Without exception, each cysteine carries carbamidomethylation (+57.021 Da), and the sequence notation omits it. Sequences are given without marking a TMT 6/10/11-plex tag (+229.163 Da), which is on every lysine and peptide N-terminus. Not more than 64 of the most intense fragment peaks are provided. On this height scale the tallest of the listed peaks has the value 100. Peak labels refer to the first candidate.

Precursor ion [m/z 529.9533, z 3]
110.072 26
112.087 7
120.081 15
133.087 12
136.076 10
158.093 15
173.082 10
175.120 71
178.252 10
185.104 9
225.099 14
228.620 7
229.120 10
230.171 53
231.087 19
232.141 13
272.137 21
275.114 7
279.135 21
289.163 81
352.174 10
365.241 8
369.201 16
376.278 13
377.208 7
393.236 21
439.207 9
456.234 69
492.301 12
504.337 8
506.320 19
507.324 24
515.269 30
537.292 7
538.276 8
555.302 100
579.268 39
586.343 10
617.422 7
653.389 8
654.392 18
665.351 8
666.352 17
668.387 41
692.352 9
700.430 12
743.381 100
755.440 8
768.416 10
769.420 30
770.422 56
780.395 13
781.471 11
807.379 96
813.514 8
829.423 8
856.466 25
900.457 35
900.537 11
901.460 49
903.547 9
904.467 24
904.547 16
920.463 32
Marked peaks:
175.120 y1
232.141 y2
369.201 y3
185.104 y3^2
456.234 y4
228.620 y4^2
555.302 y5
668.387 y6
781.471 y7
377.208 b1
579.268 b3
692.352 b4
807.379 b5
920.463 b6
158.093 y1-NH3
352.174 y3-NH3
439.207 y4-NH3
537.292 y5-H2O
538.276 y5-NH3
515.269 b3-CH4SO
743.381 b5-CH4SO
856.466 b6-CH4SO
110.072 immonium H
112.087 immonium R-NH3
230.171 intact tag
Interpretation: M[+15.9949]SDLDLIVSHGR
Confidence in the match: confident
Could also be: none found
Modified residues: oxidation on M1
Calculated monoisotopic mass: 1586.8289 Da
Mass error: +5.7 ppm
Share of listed intensity explained: 54%
Backbone bonds with an ion: 10 of 11
Protein match: Peptidase C14, ICE, catalytic subunit p20, active site (Dhaf_4147, B8FTR3)
Taxon: Desulfitobacterium hafniense
Residues the ladder does not order: S2-D3

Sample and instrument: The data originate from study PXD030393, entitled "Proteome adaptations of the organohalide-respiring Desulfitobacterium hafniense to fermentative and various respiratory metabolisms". The sample is from Desulfitobacterium hafniense DCB-2. Sample conditions: strain: DCB-2; material: cells; extract: OFF-Gel peptide fraction; fraction: 05. The digest was prepared with trypsin. Spectra from Orbitrap Fusion Lumos, fragmentation method HCD.